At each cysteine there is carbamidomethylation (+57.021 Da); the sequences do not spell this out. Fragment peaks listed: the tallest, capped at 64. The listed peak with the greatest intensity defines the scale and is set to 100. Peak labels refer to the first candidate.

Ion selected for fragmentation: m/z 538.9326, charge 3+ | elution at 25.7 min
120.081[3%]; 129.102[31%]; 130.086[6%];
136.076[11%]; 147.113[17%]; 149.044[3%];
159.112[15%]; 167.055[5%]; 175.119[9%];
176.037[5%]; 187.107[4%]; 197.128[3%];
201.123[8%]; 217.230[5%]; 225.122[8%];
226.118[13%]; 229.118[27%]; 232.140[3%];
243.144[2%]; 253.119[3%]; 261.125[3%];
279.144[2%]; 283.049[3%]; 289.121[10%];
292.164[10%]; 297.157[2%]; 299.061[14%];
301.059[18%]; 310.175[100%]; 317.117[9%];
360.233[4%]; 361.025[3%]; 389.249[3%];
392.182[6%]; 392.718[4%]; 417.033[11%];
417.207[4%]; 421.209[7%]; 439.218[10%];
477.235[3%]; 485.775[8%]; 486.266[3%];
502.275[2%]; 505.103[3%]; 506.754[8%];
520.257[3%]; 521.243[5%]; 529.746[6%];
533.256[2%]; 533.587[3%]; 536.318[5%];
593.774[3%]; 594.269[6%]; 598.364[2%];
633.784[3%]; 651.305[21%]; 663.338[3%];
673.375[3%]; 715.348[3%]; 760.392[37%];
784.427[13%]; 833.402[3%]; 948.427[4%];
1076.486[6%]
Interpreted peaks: 651.31 [y10^2], 175.12 [y1], 529.75 [y8-18^2], 594.27 [y9-17^2], 1076.49 [y8], 536.32 [y4], 948.43 [y7], 417.21 [y6^2], 593.77 [y9-18^2], 389.25 [y3], 673.38 [y5], 120.08 [imm. F], 533.59 [parent-17^3 M+1], 833.40 [y6], 477.24 [y11^3], 715.35 [y11^2], 533.26 [parent-17^3], 297.16 [b3-17]
First choice: ANKPQQDCHFTIR (highly likely, 90%)
Elemental formula: C68H107N23O21S
Precursor mass error: +1.7 ppm
Cleavages seen: 9 of 12
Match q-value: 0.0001
From protein: Mitochondrial intermediate peptidase (Mipep, A6H611)
Residues: 439-451
Organism: Mus musculus
Measured neutral mass: 1613.776 Da
Residues whose order the peaks leave open: A1-N2, P4-Q5, T11-I12

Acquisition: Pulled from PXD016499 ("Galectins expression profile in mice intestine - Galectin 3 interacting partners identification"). Origin (species): Mus musculus. Conditions of this sample: strain: C57BL/6; material: jejunum enterocytes. The protease here was trypsin. Precursor fragmentation: HCD.